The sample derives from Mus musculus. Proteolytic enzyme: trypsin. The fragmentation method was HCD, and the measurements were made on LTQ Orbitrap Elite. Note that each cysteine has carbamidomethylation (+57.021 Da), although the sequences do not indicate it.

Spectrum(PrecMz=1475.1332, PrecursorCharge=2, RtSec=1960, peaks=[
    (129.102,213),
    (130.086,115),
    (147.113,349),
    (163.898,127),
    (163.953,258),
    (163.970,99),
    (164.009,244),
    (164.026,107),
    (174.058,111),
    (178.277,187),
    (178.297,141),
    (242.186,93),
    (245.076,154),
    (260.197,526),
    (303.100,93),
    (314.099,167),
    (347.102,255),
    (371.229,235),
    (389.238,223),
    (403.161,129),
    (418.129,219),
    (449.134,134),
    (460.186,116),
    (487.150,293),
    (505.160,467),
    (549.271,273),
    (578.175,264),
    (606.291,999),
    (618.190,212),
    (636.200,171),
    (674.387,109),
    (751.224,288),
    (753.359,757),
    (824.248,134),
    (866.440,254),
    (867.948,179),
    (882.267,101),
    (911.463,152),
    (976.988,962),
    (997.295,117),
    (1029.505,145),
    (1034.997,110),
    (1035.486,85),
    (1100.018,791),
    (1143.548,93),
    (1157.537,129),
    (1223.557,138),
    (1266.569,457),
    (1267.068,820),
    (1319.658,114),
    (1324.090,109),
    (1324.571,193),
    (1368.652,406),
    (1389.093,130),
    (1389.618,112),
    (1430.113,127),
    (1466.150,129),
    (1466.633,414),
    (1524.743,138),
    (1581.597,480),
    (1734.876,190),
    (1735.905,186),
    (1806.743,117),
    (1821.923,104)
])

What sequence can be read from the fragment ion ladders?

The uncharged mass of the precursor at m/z 1475.1332 (2+) is 2948.252 Da.

y-ion series, C-terminus onward, starting at 19.018 (water plus a proton):
y1 147.113: +128.095 = K
y2 260.197: +113.084 = L/I
y3 389.238: +129.041 = E
y4 549.271: +160.033 = C(+57.02)
y5 606.291: +57.020 = G
y6 753.359: +147.068 = F
y7 866.440: +113.081 = L/I
y8 1029.505: +163.065 = Y
y9 1143.548: +114.043 = N
y11 1368.652: +225.104 = possibly P + Q
y12 1524.743: +156.091 = R
y14 1734.876: +210.133 = possibly L/I + P
y15 1821.923: +87.047 = S
Step from the final y ion to the whole peptide (MH+): 1127.34 = a gap, not read here

In the b series, reading runs from the N-terminus and begins at a proton (1.007):
b1 174.058: +173.051 = M with the terminal +42.01
b2 303.100: +129.042 = E
b3 418.129: +115.029 = D
b4 505.160: +87.031 = S
b5 636.200: +131.040 = M
b6 751.224: +115.024 = D
b7 882.267: +131.043 = M
b8 997.295: +115.028 = D
b ion 1581.597: +584.302 = a gap, not read here

b 997.295 plus y 1821.923 differs from the neutral mass plus two protons by 131.05 = M

From these steps alone: [Acetyl]-MEDSMDMDMS<gap 210.133>R<gap 225.104>NYLFGCELK. Mass does not tell L from I, so L stands for either.

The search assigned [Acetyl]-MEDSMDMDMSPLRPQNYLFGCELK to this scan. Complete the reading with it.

PL accounts for the 210.133 gap (calc. 210.137).
PQ accounts for the 225.104 gap (calc. 225.111).
The whole peptide comes to 2948.252 Da, against 2948.252 measured.

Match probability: 0.99
Ion assignments:
129.102,y1-H2O
130.086,y1-NH3
147.113,y1
174.058,b1
242.186,y2-H2O
245.076,int(ED)
260.197,y2
303.100,b2
347.102,int(GCE)
371.229,y3-H2O
389.238,y3
403.161,int(CEL)
418.129,b3
449.134,int(DSMD)
460.186,int(GCEL)
487.150,b4-H2O
505.160,b4
549.271,y4
606.291,y5
618.190,b5-H2O
636.200,b5
751.224,b6
753.359,y6
866.440,y7
867.948,y14 2+
882.267,b7
911.463,y15 2+
976.988,y16 2+
997.295,b8
1029.505,y8
1100.018,y18 2+
1143.548,y9
1157.537,y19 2+
1266.569,y21 2+
1267.068,y21 2+ isotope
1324.090,y22 2+
1368.652,y11
1466.633,precursor-NH3 2+
1524.743,y12
1581.597,b13
1734.876,y14
1821.923,y15